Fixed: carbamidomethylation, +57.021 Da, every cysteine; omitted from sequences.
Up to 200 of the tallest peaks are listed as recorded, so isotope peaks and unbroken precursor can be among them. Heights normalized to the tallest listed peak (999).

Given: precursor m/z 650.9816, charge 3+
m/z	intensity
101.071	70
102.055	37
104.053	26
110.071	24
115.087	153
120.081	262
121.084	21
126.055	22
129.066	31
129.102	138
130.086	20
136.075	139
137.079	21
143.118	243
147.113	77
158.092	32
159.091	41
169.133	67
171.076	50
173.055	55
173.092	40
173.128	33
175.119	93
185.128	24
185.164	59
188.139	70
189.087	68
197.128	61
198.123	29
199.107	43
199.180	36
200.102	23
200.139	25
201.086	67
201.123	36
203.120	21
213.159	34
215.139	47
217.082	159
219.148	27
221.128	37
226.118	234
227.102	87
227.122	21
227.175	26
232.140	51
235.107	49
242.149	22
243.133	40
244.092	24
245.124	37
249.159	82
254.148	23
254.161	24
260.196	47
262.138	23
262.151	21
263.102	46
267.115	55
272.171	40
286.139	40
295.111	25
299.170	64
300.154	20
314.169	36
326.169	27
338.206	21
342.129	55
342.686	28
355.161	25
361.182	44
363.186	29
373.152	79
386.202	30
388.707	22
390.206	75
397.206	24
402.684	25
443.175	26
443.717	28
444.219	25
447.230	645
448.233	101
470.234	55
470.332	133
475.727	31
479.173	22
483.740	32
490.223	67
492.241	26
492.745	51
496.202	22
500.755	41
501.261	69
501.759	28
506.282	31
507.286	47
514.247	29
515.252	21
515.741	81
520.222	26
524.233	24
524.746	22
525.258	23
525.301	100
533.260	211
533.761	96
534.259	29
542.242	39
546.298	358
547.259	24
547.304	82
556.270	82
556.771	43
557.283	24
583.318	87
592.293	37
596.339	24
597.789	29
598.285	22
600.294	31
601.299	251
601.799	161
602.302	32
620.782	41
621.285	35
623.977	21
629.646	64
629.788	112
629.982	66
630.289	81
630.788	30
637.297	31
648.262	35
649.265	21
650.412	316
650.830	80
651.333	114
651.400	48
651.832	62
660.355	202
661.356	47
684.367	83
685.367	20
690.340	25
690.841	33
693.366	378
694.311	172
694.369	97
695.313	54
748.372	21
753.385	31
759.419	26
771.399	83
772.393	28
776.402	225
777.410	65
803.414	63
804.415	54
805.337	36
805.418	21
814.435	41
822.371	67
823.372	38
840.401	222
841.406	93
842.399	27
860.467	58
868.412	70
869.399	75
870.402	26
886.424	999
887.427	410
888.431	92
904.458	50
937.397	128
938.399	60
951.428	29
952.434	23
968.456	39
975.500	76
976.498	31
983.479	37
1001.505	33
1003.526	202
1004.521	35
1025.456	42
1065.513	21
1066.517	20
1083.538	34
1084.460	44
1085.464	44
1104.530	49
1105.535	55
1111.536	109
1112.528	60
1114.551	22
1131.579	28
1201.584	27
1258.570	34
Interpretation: RPSE[Methyl]LSSDPQM[Oxidation]FVGGASR
Probability: 15%
Alternatives: R[Methyl]PSELSSDPQM[Oxidation]FVGGASR (confidence 15%)
Peak assignments (best match): b8 886.424; y5 447.230; b8 isotope 887.427; y7 693.366; y6 546.298; imm. F 120.081; PQ internal 226.118; y8-CH4SO 776.402; y8 840.401; y10²⁺ 533.260; b12-H2O²⁺ 694.311; b11²⁺ 629.788; b10 1111.536; y5 isotope 448.233; y7 isotope 694.369; y10²⁺ isotope 533.761; y1 175.119; y8 isotope 841.406; b8 2nd isotope 888.431; b7 771.399; b6 684.367; y6 isotope 547.304; b10²⁺ 556.270; b11²⁺ isotope 630.289; PQM[Oxidation] internal 373.152; y4 390.206; b8-NH3 869.399; b8-H2O 868.412; imm. Q 101.071; y10-CH4SO²⁺ 501.261; parent-CH4SO³⁺ isotope 629.982; y8-CH4SO isotope 777.410; parent-CH4SO³⁺ 629.646; b5²⁺ 299.170; M[Oxidation]F-CO internal 267.115; y9-CH4SO 904.458; b10²⁺ isotope 556.771; b11-H2O²⁺ 620.782; y9 968.456; y2-NH3 245.124; b9 983.479; LS internal 201.123; b11-H2O²⁺ isotope 621.285; a10 1083.538; b11 1258.570; LS-CO internal 173.128; y1-NH3 158.092; b7-H2O 753.385; GA internal 129.066; y9-H2O²⁺ 475.727; b7²⁺ 386.202; b11²⁺ 2nd isotope 630.788; PQ-CO internal 198.123; y10²⁺ 2nd isotope 534.259; y9-NH3 951.428; y10-CH4SO²⁺ isotope 501.759; b8²⁺ 443.717; b6²⁺ 342.686; PQM[Oxidation]F internal 520.222; imm. M 104.053; b8-NH3 isotope 870.402; b9²⁺ 492.241; M[Oxidation]F internal 295.111; b8²⁺ isotope 444.219; b2 254.161; y9-NH3 isotope 952.434; y10-NH3²⁺ 524.746; imm. F isotope 121.084; y2 262.151; y10 1065.513; PQ internal isotope 227.122; y10 isotope 1066.517; b6 isotope 685.367

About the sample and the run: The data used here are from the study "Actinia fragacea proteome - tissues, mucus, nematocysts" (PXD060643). Sample species: Actinia fragacea. Sample conditions: material: nematocysts; extract: SDT buffer protein extract, trypsin digest. Enzymatic digestion was performed using trypsin. MS instrument: Q Exactive HF.